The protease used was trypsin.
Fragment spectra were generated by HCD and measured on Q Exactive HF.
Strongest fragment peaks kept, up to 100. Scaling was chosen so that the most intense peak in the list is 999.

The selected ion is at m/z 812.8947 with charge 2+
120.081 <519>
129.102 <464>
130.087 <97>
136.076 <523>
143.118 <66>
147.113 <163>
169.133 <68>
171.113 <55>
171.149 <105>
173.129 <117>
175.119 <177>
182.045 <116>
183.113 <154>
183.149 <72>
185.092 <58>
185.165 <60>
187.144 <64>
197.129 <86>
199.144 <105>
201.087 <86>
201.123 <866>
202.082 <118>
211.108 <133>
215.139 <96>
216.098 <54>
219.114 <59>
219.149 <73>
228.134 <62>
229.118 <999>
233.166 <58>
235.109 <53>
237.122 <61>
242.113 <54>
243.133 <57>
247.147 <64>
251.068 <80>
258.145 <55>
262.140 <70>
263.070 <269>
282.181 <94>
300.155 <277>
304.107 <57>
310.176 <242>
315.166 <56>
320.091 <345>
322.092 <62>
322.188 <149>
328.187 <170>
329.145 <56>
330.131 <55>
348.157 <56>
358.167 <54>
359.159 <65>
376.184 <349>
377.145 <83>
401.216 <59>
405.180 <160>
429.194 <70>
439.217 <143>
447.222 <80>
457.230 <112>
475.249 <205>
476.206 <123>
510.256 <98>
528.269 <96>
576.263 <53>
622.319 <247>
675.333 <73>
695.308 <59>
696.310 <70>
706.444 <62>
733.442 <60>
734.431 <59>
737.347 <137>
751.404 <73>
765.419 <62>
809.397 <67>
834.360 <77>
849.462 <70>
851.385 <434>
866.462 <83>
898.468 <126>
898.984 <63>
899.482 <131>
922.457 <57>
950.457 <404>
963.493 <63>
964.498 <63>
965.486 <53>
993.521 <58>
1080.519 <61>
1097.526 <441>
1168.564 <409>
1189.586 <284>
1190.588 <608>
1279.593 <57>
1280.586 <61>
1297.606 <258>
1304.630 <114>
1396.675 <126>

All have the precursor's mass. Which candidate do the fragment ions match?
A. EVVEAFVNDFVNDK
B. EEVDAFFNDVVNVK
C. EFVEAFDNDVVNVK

Best fit: A

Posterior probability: 99%
Labelled peaks: 120.081 (imm. F); 129.102 (y1-H2O); 130.087 (y1-NH3); 147.113 (y1); 171.149 (VV-CO internal); 199.144 (VV internal); 201.087 (EA internal); 201.123 (a2); 211.108 (b2-H2O); 219.114 (AF internal); 229.118 (b2); 262.140 (y2); 300.155 (VEA internal); 310.176 (b3-H2O); 328.187 (b3); 329.145 (VND internal); 348.157 (EAF internal); 359.159 (y3-NH3); 376.184 (y3); 377.145 (NDF internal); 439.217 (b4-H2O); 447.222 (VEAF internal); 457.230 (b4); 475.249 (y4); 510.256 (b5-H2O); 528.269 (b5); 622.319 (y5); 675.333 (b6); 737.347 (y6); 834.360 (y7-NH3); 851.385 (y7); 950.457 (y8); 1097.526 (y9); 1168.564 (y10); 1279.593 (y11-H2O); 1280.586 (y11-NH3); 1297.606 (y11); 1396.675 (y12)